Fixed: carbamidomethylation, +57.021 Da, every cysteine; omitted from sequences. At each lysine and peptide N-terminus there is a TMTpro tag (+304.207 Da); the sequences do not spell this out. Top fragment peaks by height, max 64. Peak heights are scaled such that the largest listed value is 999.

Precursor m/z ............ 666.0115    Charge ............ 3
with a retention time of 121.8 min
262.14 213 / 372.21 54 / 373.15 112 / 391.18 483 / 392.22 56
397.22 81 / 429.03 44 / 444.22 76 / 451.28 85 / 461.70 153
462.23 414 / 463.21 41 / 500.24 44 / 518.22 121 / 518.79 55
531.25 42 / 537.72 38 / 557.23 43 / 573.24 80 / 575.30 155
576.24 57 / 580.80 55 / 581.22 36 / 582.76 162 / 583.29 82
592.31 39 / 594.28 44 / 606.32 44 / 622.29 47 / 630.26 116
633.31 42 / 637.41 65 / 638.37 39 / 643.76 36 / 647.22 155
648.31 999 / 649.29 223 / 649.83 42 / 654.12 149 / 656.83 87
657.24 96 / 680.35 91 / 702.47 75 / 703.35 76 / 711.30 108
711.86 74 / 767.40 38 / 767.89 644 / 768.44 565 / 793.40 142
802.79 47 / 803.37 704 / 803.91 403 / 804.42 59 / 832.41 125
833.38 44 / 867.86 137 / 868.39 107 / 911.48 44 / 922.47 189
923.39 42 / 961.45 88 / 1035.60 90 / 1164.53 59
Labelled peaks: 803.37 (b(11) 2+), 767.89 (b(10) 2+), 391.18 (y(3)), 462.23 (y(4)), 262.14 (y(2)), 922.47 (b(5)), 582.76 (b(7) 2+), 575.30 (y(5)), 647.22 (b(8) 2+), 461.70 (b(5) 2+), 793.40 (b(4)), 867.86 (b(12) 2+), 832.41 (y(7)), 373.15 (y(3)-H2O), 711.30 (b(9) 2+), 680.35 (b(3)), 1035.60 (b(6)), 961.45 (y(8)), 397.22 (b(4) 2+), 703.35 (y(6)), 444.22 (y(4)-H2O), 702.47 (b(9)-H2O 2+), 1164.53 (b(7)), 576.24 (y(5) isotope), 833.38 (y(7) isotope), 911.48 (b(13) 2+), 557.23 (y(5)-H2O), 923.39 (b(5) isotope), 649.83 (y(11)-H2O 2+), 463.21 (y(4) isotope), 537.72 (y(9) 2+)
Proposed peptides:
1) DM[Oxidation]LLELEEQLAESR (0.99)
Share of listed intensity explained: 55%
Bonds covered: 11 of 13
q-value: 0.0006
Protein: Leucine-rich repeat flightless-interacting protein 1 (LRRFIP1, Q32MZ4)
Location: 197-210
Residues whose order the peaks leave open: D1-L3

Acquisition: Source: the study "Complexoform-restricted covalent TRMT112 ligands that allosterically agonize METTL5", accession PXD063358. Sample source (organism): Homo sapiens. The sample: strain: Ramos; material: cells; extract: streptavidin enrichment of probe-labelled proteins (protein-directed ABPP); method: TMT multiplex, MS3, Orbitrap; multiplexed conditions: DMSO or competitors FWG-1A, FWG-1B, FWG-2A, FWG-2B (50 µM, 3 h) followed by alkyne probes FWG-3A, FWG-3B, FWG-4A, FWG-4B (10 µM, 1 h); fraction: 04. enzyme=trypsin. Fragmentation = CID. MS2 resolution: low (0.5 m/z tolerance).